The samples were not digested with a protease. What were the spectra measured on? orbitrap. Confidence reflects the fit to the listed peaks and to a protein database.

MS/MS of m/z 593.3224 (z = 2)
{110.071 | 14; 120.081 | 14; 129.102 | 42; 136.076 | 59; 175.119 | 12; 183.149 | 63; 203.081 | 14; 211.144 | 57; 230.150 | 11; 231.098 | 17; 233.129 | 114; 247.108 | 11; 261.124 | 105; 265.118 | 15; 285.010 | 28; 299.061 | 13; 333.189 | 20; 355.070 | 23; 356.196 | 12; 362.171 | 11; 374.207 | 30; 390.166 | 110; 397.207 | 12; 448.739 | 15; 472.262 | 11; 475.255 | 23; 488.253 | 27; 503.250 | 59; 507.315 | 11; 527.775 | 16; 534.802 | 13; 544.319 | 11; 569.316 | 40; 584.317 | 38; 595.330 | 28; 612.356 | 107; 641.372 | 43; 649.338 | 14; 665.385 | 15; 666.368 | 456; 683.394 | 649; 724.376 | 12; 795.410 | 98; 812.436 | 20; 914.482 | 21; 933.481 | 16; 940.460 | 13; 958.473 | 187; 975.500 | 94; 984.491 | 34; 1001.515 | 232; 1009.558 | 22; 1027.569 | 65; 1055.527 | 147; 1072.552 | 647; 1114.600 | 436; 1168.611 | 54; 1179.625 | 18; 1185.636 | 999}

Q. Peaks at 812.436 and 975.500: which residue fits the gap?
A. The peaks are 163.064 apart, matching tyrosine (Y) with residue mass 163.063.

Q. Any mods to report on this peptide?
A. The answer is no.

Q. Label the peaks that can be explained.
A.
| m/z | ion |
|---|---|
| 136.076 | immonium Y |
| 183.149 | a2 |
| 211.144 | b2 |
| 233.129 | internal-PY-CO |
| 261.124 | internal-PY |
| 333.189 | y3 |
| 356.196 | b3-H2O |
| 374.207 | b3 |
| 390.166 | internal-PYE |
| 472.262 | y4-NH3 |
| 475.255 | a4 |
| 488.253 | y8++ |
| 503.250 | b4 |
| 507.315 | internal-PPRR |
| 527.775 | y9-H2O++ |
| 569.316 | y5-NH3 |
| 584.317 | p-H2O++ |
| 665.385 | y6-H2O |
| 666.368 | y6-NH3 |
| 683.394 | y6 |
| 795.410 | y7-NH3 |
| 812.436 | y7 |
| 958.473 | y8-NH3 |
| 975.500 | y8 |
| 1009.558 | b8 |
| 1055.527 | y9-NH3 |
| 1072.552 | y9 |
| 1185.636 | p |

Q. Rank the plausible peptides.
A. LPYEPPRRSA
Confidence: 0.99
Not ruled out: none in contention

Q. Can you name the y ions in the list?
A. y3, y6, y7, y8 and y9.